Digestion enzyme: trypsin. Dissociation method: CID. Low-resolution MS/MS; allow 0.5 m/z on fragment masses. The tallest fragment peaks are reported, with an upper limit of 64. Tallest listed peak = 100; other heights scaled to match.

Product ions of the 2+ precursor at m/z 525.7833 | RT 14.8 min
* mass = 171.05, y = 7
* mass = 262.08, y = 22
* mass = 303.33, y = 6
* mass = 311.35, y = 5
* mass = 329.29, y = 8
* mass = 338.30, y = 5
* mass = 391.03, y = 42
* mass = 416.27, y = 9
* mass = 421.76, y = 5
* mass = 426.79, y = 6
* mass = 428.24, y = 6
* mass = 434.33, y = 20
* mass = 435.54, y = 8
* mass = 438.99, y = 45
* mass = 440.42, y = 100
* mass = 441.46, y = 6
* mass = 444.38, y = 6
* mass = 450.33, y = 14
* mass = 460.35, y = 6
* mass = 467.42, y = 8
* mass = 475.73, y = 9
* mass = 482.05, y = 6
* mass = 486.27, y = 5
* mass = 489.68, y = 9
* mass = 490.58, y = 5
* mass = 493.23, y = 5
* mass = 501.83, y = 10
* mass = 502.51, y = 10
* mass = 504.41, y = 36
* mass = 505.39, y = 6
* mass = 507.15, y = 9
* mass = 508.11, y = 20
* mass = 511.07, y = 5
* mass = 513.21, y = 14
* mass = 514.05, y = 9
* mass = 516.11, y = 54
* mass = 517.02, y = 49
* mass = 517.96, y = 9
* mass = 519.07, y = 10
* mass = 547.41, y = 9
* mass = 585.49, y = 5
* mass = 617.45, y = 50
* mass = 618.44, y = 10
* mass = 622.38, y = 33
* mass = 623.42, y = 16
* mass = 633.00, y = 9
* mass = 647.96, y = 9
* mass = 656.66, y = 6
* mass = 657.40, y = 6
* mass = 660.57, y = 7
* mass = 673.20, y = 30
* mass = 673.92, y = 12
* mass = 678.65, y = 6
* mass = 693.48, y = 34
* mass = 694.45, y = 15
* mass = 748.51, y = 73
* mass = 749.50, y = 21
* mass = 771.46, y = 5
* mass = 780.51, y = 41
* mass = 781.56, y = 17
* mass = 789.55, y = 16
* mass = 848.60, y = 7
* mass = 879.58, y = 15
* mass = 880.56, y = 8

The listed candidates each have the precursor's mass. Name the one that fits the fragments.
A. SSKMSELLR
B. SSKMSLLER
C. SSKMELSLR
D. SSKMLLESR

Candidate D: SSKMLLESR. b and y ions matched: 6 for A, 6 for B, 7 for C and 12 for D.

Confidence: firm
Marked peaks:
- 303.33: b3
- 416.27: b4-H2O
- 434.33: b4
- 438.99: y7²⁺ or b8²⁺
- 486.27: y4-H2O
- 504.41: y4
- 505.39: y4 13C
- 547.41: b5
- 617.45: y5
- 618.44: y5 13C
- 660.57: b6
- 748.51: y6
- 749.50: y6 13C
- 771.46: b7-H2O
- 789.55: b7
- 848.60: a8